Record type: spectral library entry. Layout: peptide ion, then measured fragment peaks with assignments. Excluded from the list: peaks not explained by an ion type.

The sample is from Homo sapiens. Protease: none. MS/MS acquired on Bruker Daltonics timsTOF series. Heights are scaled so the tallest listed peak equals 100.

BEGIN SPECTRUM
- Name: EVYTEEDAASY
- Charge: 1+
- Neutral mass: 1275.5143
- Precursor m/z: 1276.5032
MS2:
493.22 (int. 3) (b4)
523.20 (int. 7) (int. YTEE)
604.26 (int. 16) (b5-H2O)
622.27 (int. 13) (b5)
655.24 (int. 8) (y6)
723.30 (int. 3) (a6)
733.30 (int. 10) (b6-H2O)
751.31 (int. 19) (b6)
784.29 (int. 5) (y7)
848.33 (int. 14) (b7-H2O)
866.33 (int. 47) (b7)
885.34 (int. 9) (y8)
919.36 (int. 27) (b8-H2O)
937.37 (int. 82) (b8)
980.42 (int. 11) (a9)
990.40 (int. 23) (b9-H2O)
1008.41 (int. 100) (b9)
1030.39 (int. 3) (y9-H2O)
1048.40 (int. 7) (y9)
1067.44 (int. 4) (a10)
1077.43 (int. 31) (b10-H2O)
1095.44 (int. 49) (b10)
1258.50 (int. 21) (precursor-H2O)
END SPECTRUM
Estimated confidence: 0.99

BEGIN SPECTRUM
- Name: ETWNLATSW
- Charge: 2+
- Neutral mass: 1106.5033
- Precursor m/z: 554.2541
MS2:
292.12 (int. 50) (y2)
299.16 (int. 14) (int. NLA)
301.12 (int. 12) (int. WN)
393.17 (int. 17) (y3)
402.17 (int. 13) (int. TWN)
414.21 (int. 17) (int. WNL)
446.20 (int. 10) (y4-H2O)
464.21 (int. 11) (y4)
513.20 (int. 42) (b4-H2O)
531.22 (int. 19) (b4)
626.29 (int. 100) (b5-H2O)
627.28 (int. 13) (b5-NH3)
644.30 (int. 91) (b5)
673.32 (int. 11) (y6-H2O)
697.33 (int. 45) (b6-H2O)
698.32 (int. 10) (b6-NH3)
715.33 (int. 47) (b6)
788.40 (int. 11) (a7)
798.36 (int. 41) (b7-H2O)
816.39 (int. 12) (b7)
859.41 (int. 18) (y7-H2O)
877.43 (int. 10) (y7)
885.39 (int. 27) (b8-H2O)
END SPECTRUM
Estimated confidence: 0.99

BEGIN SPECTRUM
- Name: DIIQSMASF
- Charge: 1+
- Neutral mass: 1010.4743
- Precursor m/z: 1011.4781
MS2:
329.13 (int. 25) (int. QSM-H2O)
342.20 (int. 22) (b3)
347.13 (int. 9) (int. QSM)
418.17 (int. 15) (int. QSMA)
470.26 (int. 27) (b4)
529.29 (int. 12) (a5)
539.28 (int. 79) (b5-H2O)
557.28 (int. 100) (b5)
652.26 (int. 14) (y6-H2O)
660.34 (int. 20) (a6)
670.32 (int. 71) (b6-H2O)
688.33 (int. 25) (b6)
741.35 (int. 34) (b7-H2O)
759.36 (int. 41) (b7)
783.39 (int. 13) (y7)
829.39 (int. 18) (b8-NH3)
END SPECTRUM
Estimated confidence: 0.99

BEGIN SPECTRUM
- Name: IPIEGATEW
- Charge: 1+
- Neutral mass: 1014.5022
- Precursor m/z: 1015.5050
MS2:
316.12 (int. 6) (y2-H2O)
324.22 (int. 5) (b3)
340.18 (int. 11) (int. PIE)
359.15 (int. 7) (int. EGAT)
397.20 (int. 8) (int. PIEG)
425.27 (int. 7) (a4)
453.26 (int. 43) (b4)
468.24 (int. 37) (int. PIEGA)
488.19 (int. 15) (y4-H2O)
510.29 (int. 13) (b5)
545.23 (int. 9) (y5-H2O)
553.33 (int. 18) (a6)
563.25 (int. 9) (y5)
569.29 (int. 22) (int. PIEGAT)
581.32 (int. 51) (b6)
654.37 (int. 18) (a7)
664.36 (int. 18) (b7-H2O)
674.28 (int. 5) (y6-H2O)
682.36 (int. 51) (b7)
692.28 (int. 30) (y6)
783.42 (int. 8) (a8)
793.40 (int. 34) (b8-H2O)
811.41 (int. 100) (b8)
884.40 (int. 19) (y8-H2O)
902.42 (int. 47) (y8)
997.49 (int. 41) (precursor-H2O)
END SPECTRUM
Estimated confidence: 0.99

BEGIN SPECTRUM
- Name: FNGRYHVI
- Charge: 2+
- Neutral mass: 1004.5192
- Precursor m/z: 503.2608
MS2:
231.16 (int. 1) (y2)
368.22 (int. 1) (y3)
458.21 (int. 1) (b4-NH3)
475.24 (int. 6) (b4)
491.23 (int. 1) (int. NGRY)
514.24 (int. 2) (int. GRYH)
531.28 (int. 1) (y4)
610.30 (int. 7) (a5)
621.28 (int. 2) (b5-NH3)
638.30 (int. 9) (b5)
687.39 (int. 2) (y5)
727.37 (int. 7) (y6-NH3)
744.41 (int. 22) (y6)
747.37 (int. 55) (a6)
758.33 (int. 8) (b6-NH3)
775.36 (int. 100) (b6)
841.42 (int. 3) (y7-NH3)
846.43 (int. 23) (a7)
847.44 (int. 4) (a7 13C)
857.41 (int. 7) (b7-NH3)
858.45 (int. 25) (y7)
874.42 (int. 18) (b7)
1005.52 (int. 43) (precursor)
END SPECTRUM
Estimated confidence: 0.99

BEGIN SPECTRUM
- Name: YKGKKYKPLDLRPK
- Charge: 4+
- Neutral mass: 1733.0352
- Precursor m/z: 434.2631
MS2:
292.16 (int. 7) (b2)
349.19 (int. 7) (b3)
400.25 (int. 16) (y3)
420.26 (int. 10) (int. KKY)
513.34 (int. 37) (y4)
595.35 (int. 12) (int. PLDLR)
605.37 (int. 35) (b5)
610.35 (int. 8) (y5-H2O)
611.35 (int. 20) (b10^2+)
628.37 (int. 42) (y5)
741.45 (int. 59) (y6)
777.46 (int. 9) (y13-NH3^2+)
821.47 (int. 20) (y7-NH3)
838.51 (int. 100) (y7)
896.56 (int. 17) (b7)
END SPECTRUM
Estimated confidence: 0.99